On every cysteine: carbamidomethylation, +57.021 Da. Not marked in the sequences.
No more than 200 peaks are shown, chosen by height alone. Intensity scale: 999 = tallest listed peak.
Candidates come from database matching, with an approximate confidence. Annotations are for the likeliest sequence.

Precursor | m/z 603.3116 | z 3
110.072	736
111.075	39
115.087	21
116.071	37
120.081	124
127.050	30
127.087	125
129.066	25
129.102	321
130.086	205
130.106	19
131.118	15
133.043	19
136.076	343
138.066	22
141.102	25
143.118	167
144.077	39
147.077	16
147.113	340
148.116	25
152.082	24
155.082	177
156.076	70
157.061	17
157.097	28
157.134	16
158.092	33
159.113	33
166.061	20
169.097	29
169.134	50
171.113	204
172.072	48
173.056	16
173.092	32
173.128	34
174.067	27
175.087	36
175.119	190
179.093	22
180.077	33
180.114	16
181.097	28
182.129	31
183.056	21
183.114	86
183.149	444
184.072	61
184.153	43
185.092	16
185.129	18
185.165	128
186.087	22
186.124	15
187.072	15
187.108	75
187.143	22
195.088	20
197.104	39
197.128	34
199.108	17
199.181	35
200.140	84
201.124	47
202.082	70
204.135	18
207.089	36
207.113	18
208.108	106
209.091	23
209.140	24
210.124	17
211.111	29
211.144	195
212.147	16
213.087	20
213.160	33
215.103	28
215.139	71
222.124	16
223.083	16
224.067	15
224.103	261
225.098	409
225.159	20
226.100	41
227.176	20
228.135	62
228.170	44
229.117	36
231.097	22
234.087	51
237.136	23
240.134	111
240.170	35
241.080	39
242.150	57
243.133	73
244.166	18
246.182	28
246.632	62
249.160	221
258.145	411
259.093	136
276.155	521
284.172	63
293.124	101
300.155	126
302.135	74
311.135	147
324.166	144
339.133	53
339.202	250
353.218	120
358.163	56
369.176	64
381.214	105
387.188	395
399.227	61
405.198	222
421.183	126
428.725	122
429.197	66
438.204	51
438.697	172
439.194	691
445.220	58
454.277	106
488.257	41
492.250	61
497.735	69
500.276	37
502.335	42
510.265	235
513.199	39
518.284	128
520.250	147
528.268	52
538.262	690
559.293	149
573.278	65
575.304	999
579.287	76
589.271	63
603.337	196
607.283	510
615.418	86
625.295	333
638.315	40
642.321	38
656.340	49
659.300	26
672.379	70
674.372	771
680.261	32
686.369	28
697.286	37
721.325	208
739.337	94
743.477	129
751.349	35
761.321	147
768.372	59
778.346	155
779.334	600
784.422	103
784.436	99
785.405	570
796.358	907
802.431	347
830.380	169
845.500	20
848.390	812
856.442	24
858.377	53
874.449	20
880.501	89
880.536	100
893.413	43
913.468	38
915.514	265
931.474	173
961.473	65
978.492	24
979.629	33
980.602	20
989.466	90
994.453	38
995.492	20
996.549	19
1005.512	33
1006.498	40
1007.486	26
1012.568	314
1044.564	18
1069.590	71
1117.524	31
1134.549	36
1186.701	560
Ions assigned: 110.072 -> imm(H), 111.075 -> imm(H) M+1, 127.087 -> internal GP-CO, 129.102 -> y_1-H2O, 130.086 -> y_1-NH3, 130.106 -> y_1-H2O M+1, 143.118 -> internal GL-CO, 144.077 -> internal NG-CO, 147.113 -> y_1, 148.116 -> y_1 M+1, 155.082 -> internal GP, 157.097 -> internal VG, 159.113 -> internal SV-CO, 169.097 -> internal SV-H2O, 171.113 -> internal GL, 172.072 -> internal NG, 183.149 -> internal PL-CO, 184.072 -> internal SN-H2O, 184.153 -> internal PL-CO M+1, 187.108 -> internal SV, 197.104 -> a_2, 200.140 -> internal QV-CO, 202.082 -> internal SN, 207.089 -> b_2-H2O, 211.144 -> internal PL, 212.147 -> internal PL M+1, 215.103 -> internal VD, 215.139 -> internal LE-CO, 225.098 -> b_2, 226.100 -> b_2 M+1, 228.135 -> internal QV, 231.097 -> internal EE-CO, 241.080 -> internal EE-H2O, 242.150 -> internal LQ, 243.133 -> internal LE, 258.145 -> y_2-H2O, 259.093 -> internal EE, 276.155 -> y_2, 300.155 -> internal GLE, 302.135 -> internal SVD, 324.166 -> b_3, 339.202 -> internal PLQ, 387.188 -> y_3-H2O, 399.227 -> internal VGLE, 405.198 -> y_3, 421.183 -> b_4-H2O, 429.197 -> internal GLEE, 438.204 -> b_9-H2O^2+, 438.697 -> b_9-NH3^2+, 439.194 -> b_4, 500.276 -> y_4-H2O, 510.265 -> a_5, 518.284 -> y_4, 520.250 -> b_5-H2O, 538.262 -> b_5, 575.304 -> y_5, 607.283 -> b_6-H2O, 625.295 -> b_6, 674.372 -> y_6, 721.325 -> b_7-H2O, 739.337 -> b_7, 778.346 -> b_8-H2O, 779.334 -> b_8-NH3, 784.422 -> y_7-H2O, 785.405 -> y_7-NH3, 796.358 -> b_8, 802.431 -> y_7, 893.413 -> b_9, 915.514 -> y_8, 989.466 -> b_10-NH3, 1006.498 -> b_10, 1012.568 -> y_9, 1069.590 -> y_10, 1117.524 -> b_11-NH3, 1134.549 -> b_11
Peptide candidates:
  HSVDVSNGPLQVGLEEK (almost certain, 99%)
Formula: C77H126N22O28
Monoisotopic mass: 1806.9112 Da
Error: +1.0 ppm
Bond coverage: 15 of 16
Precursor neutral mass: 1806.913 Da
Stretches of unproven order: H1-S2

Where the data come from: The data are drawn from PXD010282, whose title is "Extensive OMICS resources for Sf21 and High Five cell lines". The study's record names Spodoptera frugiperda and Trichoplusia ni. Sample conditions: strain: Sf21; material: cells; extract: tryptic peptides, high pH reversed-phase prefractionated; method: MaxQuant Andromeda peak list, HCD FTMS. The digest was prepared with trypsin. These are deconvoluted peaks, so an ion of higher charge, the precursor included, can appear at its 1+ m/z.